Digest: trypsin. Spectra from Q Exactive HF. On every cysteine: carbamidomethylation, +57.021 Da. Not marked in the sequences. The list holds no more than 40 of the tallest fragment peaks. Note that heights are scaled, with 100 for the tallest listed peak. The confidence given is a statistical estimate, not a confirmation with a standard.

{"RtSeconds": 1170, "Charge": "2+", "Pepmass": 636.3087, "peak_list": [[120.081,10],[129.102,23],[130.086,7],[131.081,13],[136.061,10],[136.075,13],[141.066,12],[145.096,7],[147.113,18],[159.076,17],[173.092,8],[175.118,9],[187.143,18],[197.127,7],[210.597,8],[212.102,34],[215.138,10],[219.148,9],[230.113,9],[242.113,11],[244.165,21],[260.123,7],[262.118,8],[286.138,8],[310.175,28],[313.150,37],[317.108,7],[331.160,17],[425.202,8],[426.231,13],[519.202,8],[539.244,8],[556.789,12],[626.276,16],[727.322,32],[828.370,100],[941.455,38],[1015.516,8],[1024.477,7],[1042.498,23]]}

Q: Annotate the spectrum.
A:
129.10: y1-H2O
130.09: y1-NH3
131.08: a2
136.08: Y immonium
141.07: b2-H2O
145.10: internal-AT-CO
147.11: y1
159.08: b2
173.09: internal-AT
187.14: internal-TI-CO
197.13: internal-TI-H2O
212.10: b3-H2O
215.14: internal-TI
230.11: b3
242.11: internal-SAT-H2O
260.12: internal-SAT
310.18: y2
313.15: b4-H2O
317.11: internal-SND
331.16: b4
425.20: y3
426.23: b5-H2O
539.24: y4
626.28: y5
727.32: y6
828.37: y7
941.46: y8
1042.50: y9

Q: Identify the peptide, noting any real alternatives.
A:
- ASATITTSNDYK (99%)

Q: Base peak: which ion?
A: m/z 828.370 represents y7, namely the last 7 residues (TTSNDYK), charge 1+.